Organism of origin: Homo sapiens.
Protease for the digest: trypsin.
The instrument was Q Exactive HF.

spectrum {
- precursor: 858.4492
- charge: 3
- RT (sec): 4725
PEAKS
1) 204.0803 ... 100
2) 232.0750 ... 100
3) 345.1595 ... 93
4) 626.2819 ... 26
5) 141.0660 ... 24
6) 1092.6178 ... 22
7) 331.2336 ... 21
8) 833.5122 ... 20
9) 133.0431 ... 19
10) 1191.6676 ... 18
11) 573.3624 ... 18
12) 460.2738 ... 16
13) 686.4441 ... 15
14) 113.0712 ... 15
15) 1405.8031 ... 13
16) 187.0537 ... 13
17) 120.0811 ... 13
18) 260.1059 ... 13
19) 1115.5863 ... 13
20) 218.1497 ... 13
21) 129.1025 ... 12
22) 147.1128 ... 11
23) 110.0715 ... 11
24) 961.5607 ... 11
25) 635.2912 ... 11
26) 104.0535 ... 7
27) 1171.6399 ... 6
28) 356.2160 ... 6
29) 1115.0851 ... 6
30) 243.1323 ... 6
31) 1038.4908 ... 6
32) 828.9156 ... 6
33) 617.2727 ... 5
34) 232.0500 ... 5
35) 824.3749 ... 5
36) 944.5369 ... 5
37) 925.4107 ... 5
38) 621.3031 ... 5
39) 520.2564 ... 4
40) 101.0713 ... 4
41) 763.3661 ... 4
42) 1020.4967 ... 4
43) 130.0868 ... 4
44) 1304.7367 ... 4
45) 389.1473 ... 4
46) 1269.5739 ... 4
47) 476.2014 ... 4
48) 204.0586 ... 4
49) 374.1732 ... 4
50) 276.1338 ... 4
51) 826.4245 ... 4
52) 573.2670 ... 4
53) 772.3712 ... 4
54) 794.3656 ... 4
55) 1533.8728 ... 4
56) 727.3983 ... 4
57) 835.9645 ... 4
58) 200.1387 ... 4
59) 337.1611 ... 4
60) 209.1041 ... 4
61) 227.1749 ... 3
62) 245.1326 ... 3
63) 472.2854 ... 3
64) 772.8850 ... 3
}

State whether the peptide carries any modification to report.
Yes (carbamidomethylation on C1).

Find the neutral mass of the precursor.
It is 2572.326 Da, since (m/z − 1.00728) × 3 gives that value.

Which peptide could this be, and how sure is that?
C[+57.0215]ALMEQVAHQTIVMQFILELAK (near certain)

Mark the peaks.
imm. Q (101.07), imm. M (104.05), imm. H (110.07), imm. F (120.08), y(1)-H2O (129.10), y(1)-NH3 (130.09), a(1) (133.04), y(1) (147.11), y(2)-H2O (200.14), a(2) (204.08), int AH (209.10), y(2) (218.15), int IL (227.17), b(2) (232.08), int LE (243.13), int LM (245.13), int MQ (260.11), int QF (276.13), y(3) (331.23), int AHQ (337.16), b(3) (345.16), int ILE (356.22), int LME (374.17), int MEQ (389.15), y(4) (460.27), y(8)-H2O++ (472.29), b(4) (476.20), int MQFI (520.26), y(5) (573.36), b(11)-H2O++ (626.28), b(11)++ (635.29), y(6) (686.44), y(7) (833.51), y(14)++ (835.96), y(8)-NH3 (944.54), y(8) (961.56), y(9) (1092.62), y(19)++ (1115.09), y(19)++ 13C (1115.59), y(20)++ (1171.64), y(10) (1191.67), b(11) (1269.57), y(12) (1405.80), y(13) (1533.87)